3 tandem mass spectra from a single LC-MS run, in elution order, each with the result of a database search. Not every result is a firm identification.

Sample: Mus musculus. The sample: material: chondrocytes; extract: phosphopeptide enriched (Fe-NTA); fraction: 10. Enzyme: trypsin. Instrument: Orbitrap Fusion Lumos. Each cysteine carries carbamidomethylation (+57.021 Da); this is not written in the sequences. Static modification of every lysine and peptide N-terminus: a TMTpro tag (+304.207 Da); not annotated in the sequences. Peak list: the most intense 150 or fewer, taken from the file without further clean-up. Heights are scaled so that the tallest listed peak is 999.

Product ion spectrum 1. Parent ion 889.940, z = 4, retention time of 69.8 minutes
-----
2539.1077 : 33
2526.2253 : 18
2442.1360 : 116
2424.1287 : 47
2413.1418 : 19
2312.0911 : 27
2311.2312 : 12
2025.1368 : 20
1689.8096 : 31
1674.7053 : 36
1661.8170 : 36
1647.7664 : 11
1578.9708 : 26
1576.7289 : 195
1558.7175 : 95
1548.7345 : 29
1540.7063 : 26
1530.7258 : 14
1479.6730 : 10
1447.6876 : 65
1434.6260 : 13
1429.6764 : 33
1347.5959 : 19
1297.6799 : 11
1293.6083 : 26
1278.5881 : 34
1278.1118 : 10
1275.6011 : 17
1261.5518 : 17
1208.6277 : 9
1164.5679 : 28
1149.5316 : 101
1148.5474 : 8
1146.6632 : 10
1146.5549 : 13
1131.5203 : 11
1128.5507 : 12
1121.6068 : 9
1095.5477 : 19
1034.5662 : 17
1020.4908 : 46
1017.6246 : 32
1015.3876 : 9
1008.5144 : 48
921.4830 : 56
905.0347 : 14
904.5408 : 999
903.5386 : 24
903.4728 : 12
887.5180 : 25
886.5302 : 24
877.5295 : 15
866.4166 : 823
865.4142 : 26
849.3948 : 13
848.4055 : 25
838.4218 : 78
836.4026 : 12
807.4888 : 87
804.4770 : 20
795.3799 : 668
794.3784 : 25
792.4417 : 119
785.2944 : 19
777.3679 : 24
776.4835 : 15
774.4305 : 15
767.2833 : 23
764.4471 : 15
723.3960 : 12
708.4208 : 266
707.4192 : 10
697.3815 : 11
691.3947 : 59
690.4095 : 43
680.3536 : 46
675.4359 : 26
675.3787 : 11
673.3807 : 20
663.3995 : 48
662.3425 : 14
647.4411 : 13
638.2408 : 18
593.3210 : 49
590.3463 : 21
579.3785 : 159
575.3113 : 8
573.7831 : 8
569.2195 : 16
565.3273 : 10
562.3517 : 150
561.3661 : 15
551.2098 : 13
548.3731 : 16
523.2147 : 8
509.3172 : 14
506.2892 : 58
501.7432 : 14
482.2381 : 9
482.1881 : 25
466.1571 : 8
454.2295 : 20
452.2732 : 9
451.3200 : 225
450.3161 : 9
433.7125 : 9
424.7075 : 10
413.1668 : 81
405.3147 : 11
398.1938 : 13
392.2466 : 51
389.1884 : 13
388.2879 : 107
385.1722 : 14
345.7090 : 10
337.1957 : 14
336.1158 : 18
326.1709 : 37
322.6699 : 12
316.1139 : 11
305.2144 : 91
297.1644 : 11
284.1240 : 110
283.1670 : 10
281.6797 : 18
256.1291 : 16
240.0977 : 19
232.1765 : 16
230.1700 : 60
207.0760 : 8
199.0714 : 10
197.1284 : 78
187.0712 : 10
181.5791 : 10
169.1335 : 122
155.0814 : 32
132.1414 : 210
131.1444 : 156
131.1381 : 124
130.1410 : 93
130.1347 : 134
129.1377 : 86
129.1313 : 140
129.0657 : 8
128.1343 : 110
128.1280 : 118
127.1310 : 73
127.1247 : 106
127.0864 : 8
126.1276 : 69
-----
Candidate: SNSSDAPGEES[Phospho]SSETEKEIPVEQK
Posterior probability: 65%
Lower-ranked matches: SNSSDAPGEESS[Phospho]SETEKEIPVEQK (25%); SNSSDAPGEESSS[Phospho]ETEKEIPVEQK (5%)
The fragments leave the site open.
Ions assigned, assuming the first: 126.1276 tag reporter, 127.0864 internal PG-CO, 127.1247 tag reporter, 127.1310 tag reporter, 128.1280 tag reporter, 128.1343 tag reporter, 129.1313 tag reporter, 129.1377 tag reporter, 130.1347 tag reporter, 130.1410 tag reporter, 131.1381 tag reporter, 131.1444 tag reporter, 132.1414 tag reporter, 155.0814 internal PG, 169.1335 internal PV-CO, 187.0712 internal DA, 197.1284 internal PV, 281.6797 y2-NH3^2, 284.1240 internal DAP, 305.2144 intact tag, 316.1139 internal GEE, 326.1709 internal PVE, 345.7090 y3-H2O^2, 392.2466 b1, 413.1668 internal PGEE, 451.3200 y1, 454.2295 internal PVEQ, 506.2892 b2, 509.3172 y6^2, 561.3661 y2-H2O, 562.3517 y2-NH3, 565.3273 a3, 575.3113 b3-H2O, 579.3785 y2, 593.3210 b3, 662.3425 b4-H2O, 663.3995 internal TEK, 675.4359 internal KEI, 680.3536 b4, 690.4095 y3-H2O, 691.3947 y3-NH3, 708.4208 y3, 777.3679 b5-H2O, 792.4417 internal ETEK, 795.3799 b5, 804.4770 internal EKEI, 807.4888 y4, 838.4218 a6, 848.4055 b6-H2O, 849.3948 b6-NH3, 866.4166 b6, 886.5302 y5-H2O, 887.5180 y5-NH3, 904.5408 y5, 1017.6246 y6, 1020.4908 b8, 1131.5203 b9-H2O, 1146.6632 y7, 1149.5316 b9, 1261.5518 b10-NH3, 1278.1118 b19-H3PO4^2, 1347.5959 b11-H3PO4, 1434.6260 b12-H3PO4, 1578.9708 y8, 2025.1368 y12, 2442.1360 b18-H3PO4

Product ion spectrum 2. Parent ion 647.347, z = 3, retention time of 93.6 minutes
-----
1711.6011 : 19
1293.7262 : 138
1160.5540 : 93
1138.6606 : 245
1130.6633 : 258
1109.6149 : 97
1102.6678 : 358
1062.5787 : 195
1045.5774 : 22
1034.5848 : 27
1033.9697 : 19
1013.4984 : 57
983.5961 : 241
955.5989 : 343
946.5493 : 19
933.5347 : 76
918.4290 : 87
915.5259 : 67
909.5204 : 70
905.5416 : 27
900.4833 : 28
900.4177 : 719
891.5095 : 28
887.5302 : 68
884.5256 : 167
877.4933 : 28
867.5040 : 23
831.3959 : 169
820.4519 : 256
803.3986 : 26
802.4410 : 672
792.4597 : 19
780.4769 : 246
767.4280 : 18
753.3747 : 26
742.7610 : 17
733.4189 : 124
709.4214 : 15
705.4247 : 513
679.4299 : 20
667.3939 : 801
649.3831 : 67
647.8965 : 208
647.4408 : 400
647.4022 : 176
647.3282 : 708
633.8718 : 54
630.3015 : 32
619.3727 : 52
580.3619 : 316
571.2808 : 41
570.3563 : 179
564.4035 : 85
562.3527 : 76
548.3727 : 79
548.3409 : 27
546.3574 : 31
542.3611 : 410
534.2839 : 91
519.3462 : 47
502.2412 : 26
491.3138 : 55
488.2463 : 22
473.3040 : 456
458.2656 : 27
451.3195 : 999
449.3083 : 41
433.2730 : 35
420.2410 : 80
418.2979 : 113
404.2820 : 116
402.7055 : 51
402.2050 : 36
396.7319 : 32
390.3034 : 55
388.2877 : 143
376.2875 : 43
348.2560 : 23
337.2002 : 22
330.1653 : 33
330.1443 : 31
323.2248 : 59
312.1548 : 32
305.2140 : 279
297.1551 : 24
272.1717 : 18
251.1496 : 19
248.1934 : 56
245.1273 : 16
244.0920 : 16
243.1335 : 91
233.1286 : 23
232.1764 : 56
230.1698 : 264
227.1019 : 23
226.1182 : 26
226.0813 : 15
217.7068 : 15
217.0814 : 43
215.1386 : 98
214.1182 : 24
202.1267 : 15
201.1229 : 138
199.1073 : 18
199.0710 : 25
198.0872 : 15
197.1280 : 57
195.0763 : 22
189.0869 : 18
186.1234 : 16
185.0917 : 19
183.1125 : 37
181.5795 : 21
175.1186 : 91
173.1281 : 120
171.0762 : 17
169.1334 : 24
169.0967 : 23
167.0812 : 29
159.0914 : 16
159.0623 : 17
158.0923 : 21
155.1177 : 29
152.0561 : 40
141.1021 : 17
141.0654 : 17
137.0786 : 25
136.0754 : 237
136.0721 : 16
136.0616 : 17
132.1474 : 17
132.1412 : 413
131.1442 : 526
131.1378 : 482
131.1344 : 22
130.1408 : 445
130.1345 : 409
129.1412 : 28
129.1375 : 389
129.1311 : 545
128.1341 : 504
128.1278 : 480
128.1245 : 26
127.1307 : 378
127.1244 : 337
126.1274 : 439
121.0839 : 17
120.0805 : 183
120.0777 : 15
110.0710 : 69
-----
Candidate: VS[Phospho]PYSLEISEK
Posterior probability: 99%
Ions assigned: 126.1274 tag reporter, 127.1244 tag reporter, 127.1307 tag reporter, 128.1245 tag reporter, 128.1278 tag reporter, 128.1341 tag reporter, 129.1311 tag reporter, 129.1375 tag reporter, 129.1412 tag reporter, 130.1345 tag reporter, 130.1408 tag reporter, 131.1344 tag reporter, 131.1378 tag reporter, 131.1442 tag reporter, 132.1412 tag reporter, 132.1474 tag reporter, 136.0754 imm(Y), 137.0786 imm(Y)+i, 173.1281 internal SL-CO, 183.1125 internal SL-H2O, 189.0869 internal SE-CO, 199.0710 internal SE-H2O, 201.1229 internal SL, 202.1267 internal SL+i, 215.1386 internal LE-CO, 217.0814 internal SE, 243.1335 internal LE, 305.2140 intact tag, 312.1548 internal SLE-H2O, 330.1653 internal SLE, 376.2875 a1, 404.2820 b1, 451.3195 y1, 473.3040 b2-H3PO4, 562.3527 y2-H2O, 570.3563 b3-H3PO4, 571.2808 b2, 580.3619 y2, 649.3831 y3-H2O, 667.3939 y3, 733.4189 b4-H3PO4, 780.4769 y4, 803.3986 a4, 820.4519 b5-H3PO4, 831.3959 b4, 891.5095 y5-H2O, 900.4177 b5-H2O, 909.5204 y5, 918.4290 b5, 933.5347 b6-H3PO4, 1013.4984 b6-H2O, 1062.5787 b7-H3PO4, 1160.5540 b7

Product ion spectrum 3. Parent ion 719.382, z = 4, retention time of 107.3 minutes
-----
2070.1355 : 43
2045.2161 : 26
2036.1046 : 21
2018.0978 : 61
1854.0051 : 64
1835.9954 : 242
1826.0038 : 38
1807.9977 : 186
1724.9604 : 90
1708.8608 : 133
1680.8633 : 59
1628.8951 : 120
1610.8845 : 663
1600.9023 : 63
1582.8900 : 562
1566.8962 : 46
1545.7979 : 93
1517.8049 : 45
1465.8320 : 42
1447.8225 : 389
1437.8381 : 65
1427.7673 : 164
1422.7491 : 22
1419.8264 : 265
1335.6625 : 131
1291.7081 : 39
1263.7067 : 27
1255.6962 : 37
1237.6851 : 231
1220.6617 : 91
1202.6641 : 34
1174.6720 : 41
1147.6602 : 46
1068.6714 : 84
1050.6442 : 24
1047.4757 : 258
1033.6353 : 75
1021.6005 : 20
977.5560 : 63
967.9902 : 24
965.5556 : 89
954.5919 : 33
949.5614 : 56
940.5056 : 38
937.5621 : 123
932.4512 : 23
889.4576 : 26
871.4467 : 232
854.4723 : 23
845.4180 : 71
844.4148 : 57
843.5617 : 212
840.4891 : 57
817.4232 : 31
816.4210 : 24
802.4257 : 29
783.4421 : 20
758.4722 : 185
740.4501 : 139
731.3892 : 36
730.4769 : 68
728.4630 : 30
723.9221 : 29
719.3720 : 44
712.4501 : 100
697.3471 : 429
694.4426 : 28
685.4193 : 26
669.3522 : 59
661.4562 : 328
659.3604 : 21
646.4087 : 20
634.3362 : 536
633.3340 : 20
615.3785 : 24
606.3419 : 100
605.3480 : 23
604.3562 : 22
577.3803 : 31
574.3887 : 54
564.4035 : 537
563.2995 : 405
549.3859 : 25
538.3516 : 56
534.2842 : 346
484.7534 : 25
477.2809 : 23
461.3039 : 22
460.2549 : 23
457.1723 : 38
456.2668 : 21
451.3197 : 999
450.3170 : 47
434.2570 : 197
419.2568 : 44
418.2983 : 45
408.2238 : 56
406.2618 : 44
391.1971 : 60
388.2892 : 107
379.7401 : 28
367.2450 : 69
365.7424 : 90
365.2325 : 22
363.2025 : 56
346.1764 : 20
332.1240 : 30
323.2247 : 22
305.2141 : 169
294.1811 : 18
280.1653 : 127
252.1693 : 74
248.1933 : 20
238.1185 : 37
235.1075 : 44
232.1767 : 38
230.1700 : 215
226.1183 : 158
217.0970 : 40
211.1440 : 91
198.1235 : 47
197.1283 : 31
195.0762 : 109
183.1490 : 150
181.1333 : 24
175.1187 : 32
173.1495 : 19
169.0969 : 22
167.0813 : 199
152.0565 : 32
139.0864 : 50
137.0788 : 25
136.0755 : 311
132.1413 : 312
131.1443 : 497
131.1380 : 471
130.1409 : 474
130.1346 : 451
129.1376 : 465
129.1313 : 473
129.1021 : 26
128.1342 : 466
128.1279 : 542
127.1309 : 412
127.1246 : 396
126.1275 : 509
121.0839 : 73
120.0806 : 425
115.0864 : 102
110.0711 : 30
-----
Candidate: EEAPAS[Phospho]PLRPLYPQIS[Phospho]PLK
Posterior probability: 99%
Ions assigned: 126.1275 tag reporter, 127.1246 tag reporter, 127.1309 tag reporter, 128.1279 tag reporter, 128.1342 tag reporter, 129.1313 tag reporter, 129.1376 tag reporter, 130.1346 tag reporter, 130.1409 tag reporter, 131.1380 tag reporter, 131.1443 tag reporter, 132.1413 tag reporter, 136.0755 imm(Y), 137.0788 imm(Y)+i, 169.0969 internal AP, 183.1490 internal PL-CO, 198.1235 internal PQ-CO, 211.1440 internal PL, 226.1183 internal PQ, 305.2141 intact tag, 365.7424 y4-H3PO4^2, 367.2450 internal PLR, 406.2618 a1, 434.2570 b1, 451.3197 y1, 563.2995 b2, 564.4035 y2, 577.3803 internal PLRPL, 606.3419 a3, 634.3362 b3, 661.4562 y3, 730.4769 y4-H3PO4, 731.3892 b4, 740.4501 internal PLRPLY, 802.4257 b5, 843.5617 y5-H3PO4, 854.4723 b13-H3PO4^2, 871.4467 b6-H3PO4, 1068.6714 y7-H3PO4, 1237.6851 b9-H3PO4, 1335.6625 b9, 1447.8225 b11-H3PO4, 1517.8049 a11, 1545.7979 b11, 1610.8845 b12-H3PO4, 1680.8633 a12, 1708.8608 b12, 1835.9954 b14-H3PO4